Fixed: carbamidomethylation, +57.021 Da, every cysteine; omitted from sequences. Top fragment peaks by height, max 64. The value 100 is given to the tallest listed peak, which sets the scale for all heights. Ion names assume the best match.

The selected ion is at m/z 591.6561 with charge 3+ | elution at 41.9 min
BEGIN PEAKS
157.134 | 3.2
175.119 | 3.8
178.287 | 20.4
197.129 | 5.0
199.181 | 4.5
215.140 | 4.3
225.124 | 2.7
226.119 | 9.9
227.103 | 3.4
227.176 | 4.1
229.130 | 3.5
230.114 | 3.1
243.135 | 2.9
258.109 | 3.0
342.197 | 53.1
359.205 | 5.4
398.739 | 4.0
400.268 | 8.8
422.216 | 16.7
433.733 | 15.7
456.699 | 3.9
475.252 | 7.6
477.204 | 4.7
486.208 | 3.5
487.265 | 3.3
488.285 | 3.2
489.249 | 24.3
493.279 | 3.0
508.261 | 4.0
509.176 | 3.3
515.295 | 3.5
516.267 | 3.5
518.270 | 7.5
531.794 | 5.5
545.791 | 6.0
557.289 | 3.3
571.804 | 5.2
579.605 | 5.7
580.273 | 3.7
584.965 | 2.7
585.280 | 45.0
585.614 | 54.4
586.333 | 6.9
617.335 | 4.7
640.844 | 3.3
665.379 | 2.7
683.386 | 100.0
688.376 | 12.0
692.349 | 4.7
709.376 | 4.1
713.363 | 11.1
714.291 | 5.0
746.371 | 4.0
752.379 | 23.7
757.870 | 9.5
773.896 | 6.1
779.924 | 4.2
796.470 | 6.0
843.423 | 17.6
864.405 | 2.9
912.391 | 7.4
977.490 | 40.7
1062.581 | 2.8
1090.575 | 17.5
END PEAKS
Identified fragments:
175.119  y1+
199.181  a2+
215.140  internal LE-CO
225.124  internal LE-H2O
226.119  internal PQ
227.176  b2+
243.135  internal LE
342.197  y6++
398.739  y7++
400.268  y3+
489.249  b8++
493.279  b4+
515.295  y4+
516.267  y13+++
545.791  b9++
586.333  y5+
640.844  y11++
665.379  y6-H2O+
683.386  y6+
709.376  y12++
752.379  b6+
773.896  y13++
796.470  y7+
977.490  b8+
1062.581  a9+
1090.575  b9+
Putative IDs:
1. ILEHVCPQIPADKPR (99%)
Modified residues: only the fixed ones
Monoisotopic mass: 1771.9403 Da
Mass error: +3.5 ppm
Matched intensity: 52%
Protein: Queuine tRNA-ribosyltransferase (tgt, P0A849)
Residues: 227-241

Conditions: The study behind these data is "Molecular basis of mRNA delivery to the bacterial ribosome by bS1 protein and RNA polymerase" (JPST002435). The specimen is from Escherichia coli. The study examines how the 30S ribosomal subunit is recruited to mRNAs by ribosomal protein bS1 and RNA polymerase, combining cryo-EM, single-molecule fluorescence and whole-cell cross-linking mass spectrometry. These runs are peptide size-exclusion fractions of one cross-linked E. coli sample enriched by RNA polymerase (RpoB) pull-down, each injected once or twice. Sample details: fraction: peptide SEC fraction 10. The proteins had been digested by trypsin. Precursors were fragmented using HCD; instrument: Orbitrap Fusion Lumos.